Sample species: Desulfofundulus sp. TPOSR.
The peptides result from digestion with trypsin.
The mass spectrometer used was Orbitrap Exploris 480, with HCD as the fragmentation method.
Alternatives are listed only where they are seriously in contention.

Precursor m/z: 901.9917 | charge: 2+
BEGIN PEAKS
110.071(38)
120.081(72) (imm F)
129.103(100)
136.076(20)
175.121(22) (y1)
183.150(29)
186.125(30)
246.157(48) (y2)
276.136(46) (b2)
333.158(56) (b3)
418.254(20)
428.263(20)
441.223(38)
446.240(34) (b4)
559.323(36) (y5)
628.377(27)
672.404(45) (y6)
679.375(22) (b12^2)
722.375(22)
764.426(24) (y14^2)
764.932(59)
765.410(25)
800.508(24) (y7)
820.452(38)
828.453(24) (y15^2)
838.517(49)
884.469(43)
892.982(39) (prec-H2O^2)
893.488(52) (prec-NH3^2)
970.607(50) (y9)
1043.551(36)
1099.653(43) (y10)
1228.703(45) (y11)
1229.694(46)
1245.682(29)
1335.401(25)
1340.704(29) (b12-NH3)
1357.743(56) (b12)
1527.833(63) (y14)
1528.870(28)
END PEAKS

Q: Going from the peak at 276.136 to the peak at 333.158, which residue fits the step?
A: The step is 57.022; glycine (G) has residue mass 57.021 and matches it.

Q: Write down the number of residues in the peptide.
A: 16 residues long.

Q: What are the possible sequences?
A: FQGLEEEGLKLLAEAR, 0.99